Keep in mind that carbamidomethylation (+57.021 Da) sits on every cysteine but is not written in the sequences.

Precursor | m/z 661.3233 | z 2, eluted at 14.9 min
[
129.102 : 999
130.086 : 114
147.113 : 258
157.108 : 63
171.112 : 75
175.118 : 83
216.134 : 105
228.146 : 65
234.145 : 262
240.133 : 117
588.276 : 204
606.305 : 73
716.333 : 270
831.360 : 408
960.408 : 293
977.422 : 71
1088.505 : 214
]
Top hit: RAPFEDDEKSK
Confidence: almost certain
Elemental formula: C56H88N16O21; Monoisotopic mass: 1320.6310 Da; Error: +0.8 ppm; Cleavages seen: 6 of 10; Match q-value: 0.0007; Protein match: ADP-ribosylation factor-binding protein GGA1 (DPMN_181574, A0A9D4DDT2); Position in protein: 161-171
Peak labels: y1-H2O (129.102); y1-NH3 (130.086); y1 (147.113); y2-H2O (216.134); b2 (228.146); y2 (234.145); b10^2+ (588.276); y5 (606.305); b6 (716.333); b7 (831.360); b8 (960.408); b9 (1088.505)

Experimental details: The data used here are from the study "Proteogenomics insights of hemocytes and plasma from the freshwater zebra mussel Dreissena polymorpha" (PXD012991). The sample analysed here came from Dreissena polymorpha. Cleaved with trypsin. Mass spectrometer used: Q Exactive.